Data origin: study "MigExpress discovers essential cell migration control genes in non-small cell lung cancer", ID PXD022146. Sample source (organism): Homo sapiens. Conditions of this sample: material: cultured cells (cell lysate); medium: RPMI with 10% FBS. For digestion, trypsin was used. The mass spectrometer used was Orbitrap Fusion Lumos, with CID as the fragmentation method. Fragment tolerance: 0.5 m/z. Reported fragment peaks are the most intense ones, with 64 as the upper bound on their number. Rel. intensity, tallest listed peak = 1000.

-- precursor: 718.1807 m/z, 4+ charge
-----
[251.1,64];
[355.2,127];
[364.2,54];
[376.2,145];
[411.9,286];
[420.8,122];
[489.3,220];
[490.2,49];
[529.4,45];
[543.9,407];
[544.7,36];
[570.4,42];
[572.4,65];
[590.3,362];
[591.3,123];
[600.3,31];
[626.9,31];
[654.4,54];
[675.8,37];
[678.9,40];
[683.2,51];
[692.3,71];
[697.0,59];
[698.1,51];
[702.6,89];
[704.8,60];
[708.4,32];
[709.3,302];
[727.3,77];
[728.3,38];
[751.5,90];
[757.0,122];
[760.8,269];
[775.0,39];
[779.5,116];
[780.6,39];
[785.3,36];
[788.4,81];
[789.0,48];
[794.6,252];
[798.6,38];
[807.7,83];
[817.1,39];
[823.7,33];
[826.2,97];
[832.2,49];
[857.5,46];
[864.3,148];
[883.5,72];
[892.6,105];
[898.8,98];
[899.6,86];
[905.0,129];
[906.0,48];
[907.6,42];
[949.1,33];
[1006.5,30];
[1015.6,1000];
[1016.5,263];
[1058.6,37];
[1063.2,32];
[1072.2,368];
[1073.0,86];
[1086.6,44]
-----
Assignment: [TMT6plex]-AVESLK[TMT6plex]PSIETLSTDLHTIK[TMT6plex]
Confidence in the match: very high, 99%
Modified residues: a TMT 6/10/11-plex tag on the N-terminus, a TMT 6/10/11-plex tag on K6 and a TMT 6/10/11-plex tag on K20; Elemental formula: C120[13C]12H224N27[15N]3O39; Precursor mass error: +5.4 ppm; Explained intensity: 57%; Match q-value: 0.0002; Organism: Homo sapiens; Order taken from the database: A1-E3, S4-K6, P7-E10, T14-D15
Peaks accounted for:
-----
[251.1,64] <unknown>;
[355.2,127] <unknown>;
[364.2,54] <unknown>;
[376.2,145] <y1>;
[411.9,286] <unknown>;
[420.8,122] <y5(2+)>;
[489.3,220] <y2>;
[490.2,49] <y2 M+1>;
[529.4,45] <b3>;
[543.9,407] <b6(2+)>;
[544.7,36] <unknown>;
[570.4,42] <unknown>;
[572.4,65] <unknown>;
[590.3,362] <y3>;
[591.3,123] <y3 M+1>;
[600.3,31] <unknown>;
[626.9,31] <unknown>;
[654.4,54] <unknown>;
[675.8,37] <unknown>;
[678.9,40] <unknown>;
[683.2,51] <unknown>;
[692.3,71] <unknown>;
[697.0,59] <unknown>;
[698.1,51] <unknown>;
[702.6,89] <unknown>;
[704.8,60] <unknown>;
[708.4,32] <unknown>;
[709.3,302] <unknown>;
[727.3,77] <y4>;
[728.3,38] <y4 M+1>;
[751.5,90] <unknown>;
[757.0,122] <b10(2+)>;
[760.8,269] <b17(3+)>;
[775.0,39] <unknown>;
[779.5,116] <unknown>;
[780.6,39] <unknown>;
[785.3,36] <unknown>;
[788.4,81] <unknown>;
[789.0,48] <unknown>;
[794.6,252] <b18(3+)>;
[798.6,38] <unknown>;
[807.7,83] <b11(2+)>;
[817.1,39] <unknown>;
[823.7,33] <unknown>;
[826.2,97] <unknown>;
[832.2,49] <unknown>;
[857.5,46] <unknown>;
[864.3,148] <b12(2+)>;
[883.5,72] <unknown>;
[892.6,105] <y14(2+)>;
[898.8,98] <b13-H2O(2+)>;
[899.6,86] <unknown>;
[905.0,129] <unknown>;
[906.0,48] <unknown>;
[907.6,42] <b13(2+)>;
[949.1,33] <unknown>;
[1006.5,30] <unknown>;
[1015.6,1000] <b15(2+)>;
[1016.5,263] <unknown>;
[1058.6,37] <unknown>;
[1063.2,32] <unknown>;
[1072.2,368] <b16(2+)>;
[1073.0,86] <unknown>;
[1086.6,44] <b6>
-----